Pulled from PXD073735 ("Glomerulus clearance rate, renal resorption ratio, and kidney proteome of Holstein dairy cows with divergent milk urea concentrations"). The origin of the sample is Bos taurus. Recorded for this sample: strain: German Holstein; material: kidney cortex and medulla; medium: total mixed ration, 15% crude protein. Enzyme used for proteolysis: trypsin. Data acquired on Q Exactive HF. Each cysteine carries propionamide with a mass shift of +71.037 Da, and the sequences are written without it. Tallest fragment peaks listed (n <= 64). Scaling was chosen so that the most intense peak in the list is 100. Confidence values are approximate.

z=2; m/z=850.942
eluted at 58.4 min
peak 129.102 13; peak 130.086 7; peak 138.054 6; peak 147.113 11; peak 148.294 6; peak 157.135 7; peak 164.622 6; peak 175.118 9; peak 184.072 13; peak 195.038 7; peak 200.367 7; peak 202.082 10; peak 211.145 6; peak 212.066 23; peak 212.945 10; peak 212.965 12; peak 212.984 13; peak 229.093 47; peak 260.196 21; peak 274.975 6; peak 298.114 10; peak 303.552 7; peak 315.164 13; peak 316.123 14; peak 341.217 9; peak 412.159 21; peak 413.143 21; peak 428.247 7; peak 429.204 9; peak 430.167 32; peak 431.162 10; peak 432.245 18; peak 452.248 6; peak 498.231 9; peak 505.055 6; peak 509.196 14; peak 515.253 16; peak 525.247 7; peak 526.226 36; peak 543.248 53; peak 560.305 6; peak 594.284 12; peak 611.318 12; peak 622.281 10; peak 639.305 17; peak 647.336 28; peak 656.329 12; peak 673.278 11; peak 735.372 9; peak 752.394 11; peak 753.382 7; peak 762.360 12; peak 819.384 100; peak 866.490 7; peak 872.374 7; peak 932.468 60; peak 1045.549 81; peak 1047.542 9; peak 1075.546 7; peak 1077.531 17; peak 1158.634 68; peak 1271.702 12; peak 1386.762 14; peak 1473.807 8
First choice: NNSNIILLGDSQGDLK
P(correct): 0.99
PTMs: none; Chemical formula: C71H121N21O27; Intensity explained: 74%; Bond coverage: 13 of 15; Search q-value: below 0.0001
Explained peaks:
m/z 129.102: y1-H2O
m/z 130.086: y1-NH3
m/z 147.113: y1
m/z 184.072: int(NS-H2O)
m/z 202.082: int(NS)
m/z 212.066: b2-NH3
m/z 229.093: b2
m/z 260.196: y2
m/z 298.114: b3-H2O
m/z 315.164: int(SNI)
m/z 316.123: b3
m/z 341.217: int(NII)
m/z 412.159: b4-H2O
m/z 413.143: b4-NH3
m/z 428.247: int(SNII)
m/z 430.167: b4
m/z 432.245: y4
m/z 515.253: a5
m/z 525.247: b5-H2O
m/z 526.226: b5-NH3
m/z 543.248: b5
m/z 560.305: y5
m/z 639.305: b6-NH3
m/z 647.336: y6
m/z 656.329: b6
m/z 752.394: b7-NH3
m/z 762.360: y7
m/z 819.384: y8
m/z 932.468: y9
m/z 1045.549: y10
m/z 1158.634: y11
m/z 1271.702: y12